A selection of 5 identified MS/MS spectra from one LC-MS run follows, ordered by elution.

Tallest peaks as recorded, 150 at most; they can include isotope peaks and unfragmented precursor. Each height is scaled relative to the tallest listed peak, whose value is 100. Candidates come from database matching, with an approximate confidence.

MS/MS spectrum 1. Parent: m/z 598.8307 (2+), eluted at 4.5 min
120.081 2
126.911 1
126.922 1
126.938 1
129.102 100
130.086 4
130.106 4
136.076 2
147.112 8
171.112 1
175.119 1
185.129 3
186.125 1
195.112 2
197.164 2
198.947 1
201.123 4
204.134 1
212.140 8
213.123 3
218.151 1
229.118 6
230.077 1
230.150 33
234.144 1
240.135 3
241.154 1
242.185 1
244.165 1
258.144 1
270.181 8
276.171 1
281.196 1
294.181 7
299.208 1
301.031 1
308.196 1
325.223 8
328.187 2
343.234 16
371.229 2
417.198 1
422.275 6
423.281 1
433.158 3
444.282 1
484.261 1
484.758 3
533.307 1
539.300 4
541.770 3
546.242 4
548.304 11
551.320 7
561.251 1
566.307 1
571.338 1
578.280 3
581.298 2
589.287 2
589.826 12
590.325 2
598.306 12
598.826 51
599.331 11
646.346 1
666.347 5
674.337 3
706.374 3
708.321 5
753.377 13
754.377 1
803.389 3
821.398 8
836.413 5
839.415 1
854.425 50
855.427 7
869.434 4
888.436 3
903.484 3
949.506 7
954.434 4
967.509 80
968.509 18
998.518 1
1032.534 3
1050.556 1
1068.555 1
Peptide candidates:
#1 TKLTSDEKFK, 0.99
Mods: none; Formula: C53H89N13O18; Backbone bonds with an ion: 9 of 9; Precursor neutral mass: 1195.647 Da
Peak labels:
147.112	y1
294.181	y2
422.275	y3
551.320	y4
666.347	y5
753.377	y6
854.425	y7
967.509	y8
484.261	y8++
548.304	y9++
230.150	b2
343.234	b3
444.282	b4
646.346	b6
903.484	b8
1050.556	b9
129.102	y1-H2O
130.086	y1-NH3
276.171	y2-H2O
533.307	y4-H2O
836.413	y7-H2O
949.506	y8-H2O
539.300	y9-H2O++
212.140	b2-H2O
213.123	b2-NH3
325.223	b3-H2O
1032.534	b9-H2O
589.826	precursor-H2O++
598.826	precursor++
240.135	EK-H2O internal
242.185	KL internal
258.144	EK internal
417.198	LTSD internal
433.158	TSDE internal
120.081	immonium F
130.106	y1-H2O iso1
423.281	y3 iso1
590.325	precursor-H2O++ iso1
599.331	precursor++ iso1
754.377	y6 iso1
855.427	y7 iso1
968.509	y8 iso1

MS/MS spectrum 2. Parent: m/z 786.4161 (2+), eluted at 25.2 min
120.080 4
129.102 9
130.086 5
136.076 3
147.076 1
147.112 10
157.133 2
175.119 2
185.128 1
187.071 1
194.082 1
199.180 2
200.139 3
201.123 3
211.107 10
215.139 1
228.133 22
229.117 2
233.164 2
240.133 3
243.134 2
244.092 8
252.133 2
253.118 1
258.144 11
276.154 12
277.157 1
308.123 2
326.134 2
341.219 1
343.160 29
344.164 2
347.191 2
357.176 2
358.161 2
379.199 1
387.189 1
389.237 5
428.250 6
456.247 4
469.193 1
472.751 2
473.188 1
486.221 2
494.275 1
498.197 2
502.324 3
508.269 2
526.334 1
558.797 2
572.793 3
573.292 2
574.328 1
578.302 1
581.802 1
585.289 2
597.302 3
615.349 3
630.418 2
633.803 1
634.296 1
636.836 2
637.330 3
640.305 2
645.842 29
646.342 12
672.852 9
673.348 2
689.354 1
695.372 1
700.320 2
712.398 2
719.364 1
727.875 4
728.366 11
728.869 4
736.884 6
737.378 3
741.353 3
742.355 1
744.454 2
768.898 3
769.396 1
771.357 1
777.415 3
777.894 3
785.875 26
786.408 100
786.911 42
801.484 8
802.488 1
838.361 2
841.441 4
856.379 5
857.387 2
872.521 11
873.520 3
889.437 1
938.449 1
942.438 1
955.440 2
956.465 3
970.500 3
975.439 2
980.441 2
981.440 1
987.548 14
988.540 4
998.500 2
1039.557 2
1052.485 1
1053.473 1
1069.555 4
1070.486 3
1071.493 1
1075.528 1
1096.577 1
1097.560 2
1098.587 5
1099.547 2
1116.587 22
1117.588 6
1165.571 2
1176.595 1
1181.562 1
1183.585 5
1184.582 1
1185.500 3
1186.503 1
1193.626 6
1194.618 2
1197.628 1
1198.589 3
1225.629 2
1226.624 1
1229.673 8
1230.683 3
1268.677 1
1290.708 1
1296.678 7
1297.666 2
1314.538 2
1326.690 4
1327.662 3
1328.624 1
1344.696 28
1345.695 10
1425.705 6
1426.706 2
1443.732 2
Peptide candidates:
#1 VQDIEDAGNKLIEK, 0.99
Mods: none; Formula: C67H114N18O25; Backbone bonds with an ion: 13 of 13; Precursor neutral mass: 1570.818 Da
Peak labels:
147.112	y1
276.154	y2
389.237	y3
502.324	y4
630.418	y5
744.454	y6
801.484	y7
872.521	y8
987.548	y9
494.275	y9++
1116.587	y10
558.797	y10++
1229.673	y11
615.349	y11++
1344.696	y12
672.852	y12++
736.884	y13++
228.133	b2
343.160	b3
456.247	b4
585.289	b5
700.320	b6
771.357	b7
1183.585	b11
1296.678	b12
1425.705	b13
129.102	y1-H2O
130.086	y1-NH3
258.144	y2-H2O
428.250	y8-NH3++
1098.587	y10-H2O
1099.547	y10-NH3
1326.690	y12-H2O
1327.662	y12-NH3
727.875	y13-H2O++
728.366	y13-NH3++
211.107	b2-NH3
326.134	b3-NH3
1052.485	b10-H2O
1053.473	b10-NH3
1165.571	b11-H2O
200.139	a2
1268.677	a12
777.415	precursor-H2O++
777.894	precursor-NH3++
187.071	DA internal
201.123	DI-CO internal
215.139	IE-CO internal
229.117	DI internal
243.134	IE internal
244.092	QD internal
357.176	QDI internal
358.161	DIE internal
473.188	DIED internal
486.221	QDIE internal
277.157	y2 iso1
344.164	b3 iso1
673.348	y12++ iso1
728.869	y13-NH3++ iso1
802.488	y7 iso1
873.520	y8 iso1
1117.588	y10 iso1
1184.582	b11 iso1
1230.683	y11 iso1
1345.695	y12 iso1
1426.706	b13 iso1

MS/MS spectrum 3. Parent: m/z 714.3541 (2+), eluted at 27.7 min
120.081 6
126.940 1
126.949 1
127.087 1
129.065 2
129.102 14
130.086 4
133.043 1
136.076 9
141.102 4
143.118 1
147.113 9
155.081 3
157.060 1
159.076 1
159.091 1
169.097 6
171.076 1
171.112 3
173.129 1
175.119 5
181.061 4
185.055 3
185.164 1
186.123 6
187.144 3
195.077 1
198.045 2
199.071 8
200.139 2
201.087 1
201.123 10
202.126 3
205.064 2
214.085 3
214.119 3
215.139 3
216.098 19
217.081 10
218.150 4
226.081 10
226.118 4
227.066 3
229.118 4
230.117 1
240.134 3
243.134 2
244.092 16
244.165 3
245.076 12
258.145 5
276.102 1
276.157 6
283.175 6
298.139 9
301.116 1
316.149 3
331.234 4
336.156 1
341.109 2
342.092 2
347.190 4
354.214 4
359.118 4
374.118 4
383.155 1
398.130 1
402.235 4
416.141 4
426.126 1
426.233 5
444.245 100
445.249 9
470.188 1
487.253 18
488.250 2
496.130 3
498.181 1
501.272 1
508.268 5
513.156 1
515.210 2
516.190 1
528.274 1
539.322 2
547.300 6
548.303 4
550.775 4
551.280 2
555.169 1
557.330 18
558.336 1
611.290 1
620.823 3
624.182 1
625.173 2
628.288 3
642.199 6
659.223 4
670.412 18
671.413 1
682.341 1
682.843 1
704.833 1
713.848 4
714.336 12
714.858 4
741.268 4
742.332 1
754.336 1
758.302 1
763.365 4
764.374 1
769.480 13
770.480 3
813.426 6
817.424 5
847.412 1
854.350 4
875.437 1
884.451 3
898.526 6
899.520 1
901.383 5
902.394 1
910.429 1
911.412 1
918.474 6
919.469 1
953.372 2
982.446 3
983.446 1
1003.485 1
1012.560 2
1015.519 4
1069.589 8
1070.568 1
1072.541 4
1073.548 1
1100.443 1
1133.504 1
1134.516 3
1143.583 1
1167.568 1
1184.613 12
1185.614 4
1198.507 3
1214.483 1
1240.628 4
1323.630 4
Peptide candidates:
#1 NEDGNEVIIPAEK, 0.99
Mods: none; Formula: C60H98N16O24; Backbone bonds with an ion: 11 of 12; Precursor neutral mass: 1426.694 Da
Peak labels:
147.113	y1
276.157	y2
347.190	y3
444.245	y4
557.330	y5
670.412	y6
769.480	y7
898.526	y8
1012.560	y9
1069.589	y10
1184.613	y11
244.092	b2
359.118	b3
416.141	b4
659.223	b6
758.302	b7
129.102	y1-H2O
130.086	y1-NH3
258.145	y2-H2O
426.233	y4-H2O
539.322	y5-H2O
1167.568	y11-NH3
226.081	b2-H2O
227.066	b2-NH3
341.109	b3-H2O
342.092	b3-NH3
398.130	b4-H2O
513.156	b5-NH3
642.199	b6-NH3
741.268	b7-NH3
854.350	b8-NH3
216.098	a2
141.102	PA-CO internal
169.097	PA internal
201.087	AE internal
201.123	EV-CO internal
217.081	ED-CO internal
229.118	EV internal
245.076	ED internal
298.139	PAE internal
301.116	GNE internal
202.126	EV-CO internal iso1
445.249	y4 iso1
558.336	y5 iso1
671.413	y6 iso1
770.480	y7 iso1
1185.614	y11 iso1

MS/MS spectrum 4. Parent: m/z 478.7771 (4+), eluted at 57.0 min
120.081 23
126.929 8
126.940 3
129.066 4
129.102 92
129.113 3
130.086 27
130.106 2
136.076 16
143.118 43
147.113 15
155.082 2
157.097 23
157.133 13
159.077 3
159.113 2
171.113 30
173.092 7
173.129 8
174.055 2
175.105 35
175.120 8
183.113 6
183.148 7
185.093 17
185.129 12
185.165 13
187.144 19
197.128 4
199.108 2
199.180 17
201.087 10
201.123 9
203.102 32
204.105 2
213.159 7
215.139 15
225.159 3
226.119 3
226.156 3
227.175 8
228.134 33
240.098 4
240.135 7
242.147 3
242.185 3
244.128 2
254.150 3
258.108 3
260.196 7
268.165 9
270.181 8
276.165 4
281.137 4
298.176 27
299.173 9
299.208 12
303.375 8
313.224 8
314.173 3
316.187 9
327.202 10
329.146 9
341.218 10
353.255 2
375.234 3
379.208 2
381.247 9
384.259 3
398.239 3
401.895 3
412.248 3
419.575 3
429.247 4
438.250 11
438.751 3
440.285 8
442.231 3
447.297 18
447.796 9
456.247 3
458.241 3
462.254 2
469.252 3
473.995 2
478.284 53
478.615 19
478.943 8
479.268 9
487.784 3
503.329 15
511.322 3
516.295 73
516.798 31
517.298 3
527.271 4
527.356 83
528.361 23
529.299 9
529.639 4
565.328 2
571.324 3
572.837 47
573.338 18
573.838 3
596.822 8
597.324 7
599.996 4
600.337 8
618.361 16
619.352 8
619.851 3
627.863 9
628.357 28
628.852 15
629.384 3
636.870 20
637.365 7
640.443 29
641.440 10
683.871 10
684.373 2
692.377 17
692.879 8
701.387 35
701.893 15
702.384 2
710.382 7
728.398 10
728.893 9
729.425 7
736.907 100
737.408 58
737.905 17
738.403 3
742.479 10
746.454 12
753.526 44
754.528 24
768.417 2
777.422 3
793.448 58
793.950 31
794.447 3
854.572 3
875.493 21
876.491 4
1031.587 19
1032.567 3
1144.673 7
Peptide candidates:
#1 VAGVIAEQLGVEKDKVTR, 0.99
Mods: none; Formula: C83H146N24O27; Backbone bonds with an ion: 16 of 17; Precursor neutral mass: 1911.079 Da
Peak labels:
175.120	y1
276.165	y2
375.234	y3
503.329	y4
618.361	y5
746.454	y6
875.493	y7
438.250	y7++
487.784	y8++
1031.587	y9
516.295	y9++
1144.673	y10
572.837	y10++
636.870	y11++
701.387	y12++
736.907	y13++
793.448	y14++
529.299	y14+++
171.113	b2
228.134	b3
327.202	b4
440.285	b5
511.322	b6
768.417	b8
729.425	y6-NH3
429.247	y7-H2O++
627.863	y11-H2O++
628.357	y11-NH3++
692.377	y12-H2O++
728.398	y13-NH3++
143.118	a2
299.208	a4
129.066	AG internal
129.102	GV-CO internal
157.097	GV internal
157.133	IA-CO internal
173.092	AE-CO internal
173.129	VT-CO internal
183.113	VT-H2O internal
185.129	IA internal
185.165	VI-CO internal
201.087	AE internal
201.123	VT internal
213.159	VI internal
240.098	EQ-H2O internal
242.147	QL internal
244.128	KD internal
258.108	EQ internal
270.181	GVI internal
299.173	QLG internal
314.173	IAE internal
329.146	AEQ internal
341.218	AGVI internal
398.239	QLGV internal
442.231	IAEQ internal
129.113	immonium R
130.106	GV-CO internal iso1
438.751	y7++ iso1
516.798	y9++ iso1
517.298	y9++ iso2
529.639	y14+++ iso1
573.338	y10++ iso1
573.838	y10++ iso2
692.879	y12-H2O++ iso1
701.893	y12++ iso1
737.408	y13++ iso1
737.905	y13++ iso2
738.403	y13++ iso3
793.950	y14++ iso1
794.447	y14++ iso2
876.491	y7 iso1

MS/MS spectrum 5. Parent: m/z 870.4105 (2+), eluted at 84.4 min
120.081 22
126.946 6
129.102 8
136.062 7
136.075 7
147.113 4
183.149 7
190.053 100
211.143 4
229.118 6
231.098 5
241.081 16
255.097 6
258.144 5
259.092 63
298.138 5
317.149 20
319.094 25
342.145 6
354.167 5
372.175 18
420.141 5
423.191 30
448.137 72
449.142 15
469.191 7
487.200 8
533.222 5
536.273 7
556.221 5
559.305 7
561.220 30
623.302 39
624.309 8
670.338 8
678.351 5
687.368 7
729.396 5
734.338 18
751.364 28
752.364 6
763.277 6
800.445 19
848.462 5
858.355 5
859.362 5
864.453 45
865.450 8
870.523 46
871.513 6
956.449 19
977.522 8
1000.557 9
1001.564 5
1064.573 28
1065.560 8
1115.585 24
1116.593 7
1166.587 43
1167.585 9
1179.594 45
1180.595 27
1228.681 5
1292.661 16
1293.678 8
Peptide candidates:
#1 (ac)-M(ox)EEIDSLIQSLM(ox)EK, 0.99
Mods: acetylation on the N-terminus, oxidation on M1 and oxidation on M12; Formula: C72H122N16O29S2; Backbone bonds with an ion: 12 of 13; Precursor neutral mass: 1738.806 Da
Peak labels:
147.113	y1
423.191	y3
536.273	y4
623.302	y5
751.364	y6
864.453	y7
977.522	y8
1064.573	y9
1179.594	y10
1292.661	y11
190.053	b1
319.094	b2
448.137	b3
561.220	b4
763.277	b6
129.102	y1-H2O
258.144	y2-H2O
559.305	y5-CH4SO
687.368	y6-CH4SO
734.338	y6-NH3
800.445	y7-CH4SO
1115.585	y10-CH4SO
1228.681	y11-CH4SO
255.097	b2-CH4SO
858.355	b7-H2O
420.141	a3
229.118	ID internal
231.098	EE-CO internal
241.081	EE-H2O internal
259.092	EE internal
354.167	EEI-H2O internal
372.175	EEI internal
487.200	EEID internal
449.142	b3 iso1
624.309	y5 iso1
752.364	y6 iso1
859.362	b7-H2O iso1
865.450	y7 iso1
1116.593	y10-CH4SO iso1
1180.595	y10 iso1

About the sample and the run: Digestion was done with trypsin. The technique used to fragment the peptides was HCD.